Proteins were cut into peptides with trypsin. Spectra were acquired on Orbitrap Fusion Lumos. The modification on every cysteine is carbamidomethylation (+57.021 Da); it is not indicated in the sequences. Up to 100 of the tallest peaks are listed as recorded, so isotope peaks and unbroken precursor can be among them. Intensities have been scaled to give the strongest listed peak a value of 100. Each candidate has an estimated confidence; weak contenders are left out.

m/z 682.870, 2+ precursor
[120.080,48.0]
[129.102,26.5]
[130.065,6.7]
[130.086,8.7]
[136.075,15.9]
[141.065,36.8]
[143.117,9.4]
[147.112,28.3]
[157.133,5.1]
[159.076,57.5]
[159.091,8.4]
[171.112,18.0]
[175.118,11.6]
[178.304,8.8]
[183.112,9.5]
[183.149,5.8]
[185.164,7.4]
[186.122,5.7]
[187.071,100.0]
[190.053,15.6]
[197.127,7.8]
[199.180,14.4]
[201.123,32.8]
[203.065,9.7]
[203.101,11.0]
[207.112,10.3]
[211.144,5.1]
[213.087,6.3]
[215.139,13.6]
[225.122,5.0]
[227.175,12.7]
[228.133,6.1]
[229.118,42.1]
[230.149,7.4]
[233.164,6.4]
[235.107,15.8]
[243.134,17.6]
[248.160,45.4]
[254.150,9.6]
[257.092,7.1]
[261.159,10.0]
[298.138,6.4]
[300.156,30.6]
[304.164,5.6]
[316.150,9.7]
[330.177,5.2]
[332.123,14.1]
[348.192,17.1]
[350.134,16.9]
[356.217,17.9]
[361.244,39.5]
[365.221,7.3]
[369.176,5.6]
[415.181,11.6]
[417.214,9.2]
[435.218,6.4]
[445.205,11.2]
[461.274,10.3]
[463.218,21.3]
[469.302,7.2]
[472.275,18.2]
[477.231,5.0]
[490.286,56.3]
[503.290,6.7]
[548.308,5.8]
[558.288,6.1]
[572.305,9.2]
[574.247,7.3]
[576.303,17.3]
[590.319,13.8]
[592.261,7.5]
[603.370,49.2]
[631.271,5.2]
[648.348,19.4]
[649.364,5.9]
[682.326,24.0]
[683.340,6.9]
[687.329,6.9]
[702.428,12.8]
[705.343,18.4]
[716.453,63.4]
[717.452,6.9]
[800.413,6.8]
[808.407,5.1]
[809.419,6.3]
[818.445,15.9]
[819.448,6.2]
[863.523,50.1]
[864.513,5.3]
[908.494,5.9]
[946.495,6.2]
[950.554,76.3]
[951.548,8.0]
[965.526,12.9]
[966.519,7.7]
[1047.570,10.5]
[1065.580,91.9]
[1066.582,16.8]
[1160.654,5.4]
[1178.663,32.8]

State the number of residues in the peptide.
Length: 12 residues.

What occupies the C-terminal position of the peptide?
Residue: lysine (K).

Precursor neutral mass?
By the relation M = (m/z − 1.00728) × 2, M is 1363.725 Da.

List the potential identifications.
{"GELDSFLIEITK": "99%"}

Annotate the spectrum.
147.112 y1, 248.160 y2, 361.244 y3, 490.286 y4, 603.370 y5, 716.453 y6, 863.523 y7, 950.554 y8, 1065.580 y9, 1178.663 y10, 187.071 b2, 300.156 b3, 415.181 b4, 129.102 y1-H2O, 130.086 y1-NH3, 230.149 y2-H2O, 472.275 y4-H2O, 1047.570 y9-H2O, 1160.654 y10-H2O, 631.271 b6-H2O, 159.076 a2, 197.127 int IT-H2O, 199.180 int LI-CO, 201.123 int LD-CO, 203.065 int DS, 207.112 int SF-CO, 215.139 int IT, 225.122 int EL-H2O, 227.175 int LI, 229.118 int LD, 233.164 int FL-CO, 235.107 int SF, 243.134 int EL, 261.159 int FL, 298.138 int LDS-H2O, 316.150 int LDS, 332.123 int DSF-H2O, 348.192 int SFL, 350.134 int DSF, 356.217 int LIE, 461.274 int SFLI, 463.218 int LDSF, 469.302 int LIEI, 120.080 imm(F), 717.452 y6 isotope, 1066.582 y9 isotope

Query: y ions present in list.
y1, y2, y3, y4, y5, y6, y7, y8, y9 and y10.